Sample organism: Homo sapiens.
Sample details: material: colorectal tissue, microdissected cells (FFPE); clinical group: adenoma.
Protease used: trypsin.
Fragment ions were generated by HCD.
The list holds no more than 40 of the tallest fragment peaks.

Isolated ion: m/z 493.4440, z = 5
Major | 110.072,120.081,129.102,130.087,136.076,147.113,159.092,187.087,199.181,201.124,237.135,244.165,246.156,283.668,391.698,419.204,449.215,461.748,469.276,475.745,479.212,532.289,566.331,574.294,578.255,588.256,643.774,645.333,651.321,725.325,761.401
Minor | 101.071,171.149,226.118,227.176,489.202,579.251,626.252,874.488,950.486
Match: DEIRHWILPQDYDHAQAEAR, confident
Mods: none | Chemical formula: C108H159N33O34 | Calculated monoisotopic mass: 2462.1727 Da | Error: +4.4 ppm | Intensity explained: 53% | Bonds covered: 10 of 19 | From protein: Reticulocalbin-1 (RCN1, Q15293) | Position in protein: 267-286 | Measured neutral mass: 2462.184 Da | Order not shown by the fragments: D1-H5, P9-Q10, D11-Y12, Q16-E18, A19-R20
Assignments: 101.071 imm Q, 110.072 imm H, 136.076 imm Y, 159.092 imm W, 199.181 int(IL-CO), 226.118 int(PQ), 227.176 int(IL), 246.156 y2, 391.698 y7 2+, 419.204 b6 2+, 449.215 y8 2+, 475.745 b7 2+, 532.289 b8 2+, 574.294 y5, 579.251 y10-H2O 2+, 588.256 y10 2+, 643.774 y11-NH3 2+, 645.333 y6, 651.321 b5, 950.486 b7